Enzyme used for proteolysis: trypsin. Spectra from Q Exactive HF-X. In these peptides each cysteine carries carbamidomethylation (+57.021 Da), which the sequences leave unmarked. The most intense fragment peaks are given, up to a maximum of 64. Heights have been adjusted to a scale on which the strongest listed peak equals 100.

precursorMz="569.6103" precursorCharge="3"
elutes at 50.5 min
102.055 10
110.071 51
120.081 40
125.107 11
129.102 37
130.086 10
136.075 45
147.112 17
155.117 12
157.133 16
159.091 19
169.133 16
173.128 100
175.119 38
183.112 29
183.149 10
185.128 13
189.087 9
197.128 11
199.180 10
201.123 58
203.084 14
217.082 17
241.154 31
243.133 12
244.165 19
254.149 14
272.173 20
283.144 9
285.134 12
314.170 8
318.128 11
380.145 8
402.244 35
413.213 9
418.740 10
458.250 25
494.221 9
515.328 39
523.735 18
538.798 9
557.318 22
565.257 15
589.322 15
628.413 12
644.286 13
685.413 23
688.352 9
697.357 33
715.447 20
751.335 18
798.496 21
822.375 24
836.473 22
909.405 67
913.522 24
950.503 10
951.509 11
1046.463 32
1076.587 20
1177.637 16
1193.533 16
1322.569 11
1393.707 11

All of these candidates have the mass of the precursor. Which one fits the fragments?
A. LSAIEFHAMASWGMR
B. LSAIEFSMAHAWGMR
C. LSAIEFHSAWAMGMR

Option C. The b and y ions that match come to 7 for A, 6 for B and 11 for C.

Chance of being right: 0.99
Annotated peaks: 175.119 [y1]; 494.221 [y4]; 565.257 [y5]; 751.335 [y6]; 822.375 [y7]; 909.405 [y8]; 1046.463 [y9]; 523.735 [y9^2+]; 1193.533 [y10]; 1322.569 [y11]; 201.123 [b2]; 183.112 [b2-H2O]; 254.149 [b3-H2O]; 173.128 [a2]; 244.165 [a3]; 157.133 [int. AI-CO]; 185.128 [int. AI]; 203.084 [int. AM]; 243.133 [int. IE]; 285.134 [int. FH]; 314.170 [int. AIE]; 102.055 [Imm-E]; 110.071 [Imm-H]; 120.081 [Imm-F]; 159.091 [Imm-W]